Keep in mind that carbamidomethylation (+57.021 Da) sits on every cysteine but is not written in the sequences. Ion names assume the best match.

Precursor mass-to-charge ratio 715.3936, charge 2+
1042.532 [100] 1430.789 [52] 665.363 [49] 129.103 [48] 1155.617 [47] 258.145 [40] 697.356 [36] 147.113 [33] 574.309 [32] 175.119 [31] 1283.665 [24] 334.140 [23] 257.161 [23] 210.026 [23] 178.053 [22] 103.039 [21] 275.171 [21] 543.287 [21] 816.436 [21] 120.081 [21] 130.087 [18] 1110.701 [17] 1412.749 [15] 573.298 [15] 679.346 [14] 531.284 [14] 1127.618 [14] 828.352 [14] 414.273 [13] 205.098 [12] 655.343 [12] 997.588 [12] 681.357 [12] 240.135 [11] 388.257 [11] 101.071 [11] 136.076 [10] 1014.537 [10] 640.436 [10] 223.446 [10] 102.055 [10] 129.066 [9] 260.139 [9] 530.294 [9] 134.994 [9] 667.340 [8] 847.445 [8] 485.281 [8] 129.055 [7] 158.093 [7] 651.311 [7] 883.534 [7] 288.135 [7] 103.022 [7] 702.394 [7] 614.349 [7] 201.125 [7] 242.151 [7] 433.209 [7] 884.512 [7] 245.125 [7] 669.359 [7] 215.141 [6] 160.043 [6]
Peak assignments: 101.071 -> immonium Q, 102.055 -> immonium E, 120.081 -> immonium F, 129.103 -> y_1-18, 130.087 -> y_1-17, 147.113 -> y_1, 205.098 -> b_2, 257.161 -> y_2-18, 258.145 -> y_2-17, 275.171 -> y_2, 334.140 -> b_3, 388.257 -> y_3, 433.209 -> b_4, 614.349 -> y_5, 702.394 -> b_6, 816.436 -> b_7, 997.588 -> y_8, 1014.537 -> a_9, 1042.532 -> b_9, 1127.618 -> a_10, 1155.617 -> b_10, 1283.665 -> b_11
Top candidate: FGEVIRNPEIQK (99%)
Molecular formula: C64H104N18O19; Mass error: +0.1 ppm; Intensity explained: 46%; Bond coverage: 8 of 11; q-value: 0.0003; Source protein: eIF-2-alpha kinase activator GCN1 (GCN1, P33892); Residues: 1515-1526; Organism: Saccharomyces cerevisiae; Measured neutral mass: 1428.773 Da; Residues whose order the peaks leave open: F1-G2, I5-R6, P8-E9

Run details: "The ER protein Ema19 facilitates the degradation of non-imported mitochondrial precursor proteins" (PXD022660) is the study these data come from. The study's record names Chlamydomonas reinhardtii and Saccharomyces cerevisiae. Recorded for this sample: material: cell lysate; medium: full medium with 2% glucose; extract: GFP-Trap co-immunoprecipitation, on-bead tryptic digest. The sample was digested using trypsin. Instrument: Q Exactive HF. Processing: isotope clusters collapsed and converted to charge 1; other peaks left as measured.